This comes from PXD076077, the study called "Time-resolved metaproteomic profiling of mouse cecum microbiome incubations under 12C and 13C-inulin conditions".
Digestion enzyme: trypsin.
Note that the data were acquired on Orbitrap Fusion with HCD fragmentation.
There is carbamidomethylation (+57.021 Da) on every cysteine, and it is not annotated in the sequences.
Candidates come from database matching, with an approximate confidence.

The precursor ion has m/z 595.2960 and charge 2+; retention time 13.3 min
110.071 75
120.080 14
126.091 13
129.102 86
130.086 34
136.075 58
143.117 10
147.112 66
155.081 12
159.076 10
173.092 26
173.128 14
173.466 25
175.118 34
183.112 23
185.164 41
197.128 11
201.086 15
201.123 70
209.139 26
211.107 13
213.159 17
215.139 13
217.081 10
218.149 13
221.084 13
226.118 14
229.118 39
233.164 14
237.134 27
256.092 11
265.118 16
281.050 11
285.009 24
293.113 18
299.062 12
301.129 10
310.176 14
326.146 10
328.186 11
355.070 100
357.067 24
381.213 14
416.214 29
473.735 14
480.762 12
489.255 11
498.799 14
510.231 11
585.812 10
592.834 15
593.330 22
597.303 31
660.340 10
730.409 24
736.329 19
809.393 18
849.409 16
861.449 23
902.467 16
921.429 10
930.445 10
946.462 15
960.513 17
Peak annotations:
mz,ion
147.112,y1
218.149,y2
381.213,y3
946.462,y8
473.735,y8++
510.231,b5
129.102,y1-H2O
130.086,y1-NH3
201.123,y2-NH3
226.118,b3-H2O
110.071,Imm-H
136.075,Imm-Y
Assignment: AATHELADYAK, 98%
Mods: none
Chemical formula: C52H80N14O18
Precursor mass error: -0.0 ppm
Cleavages seen: 5 of 10
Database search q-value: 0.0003
Order taken from the database: A1-T3, H4-E5, L6-D8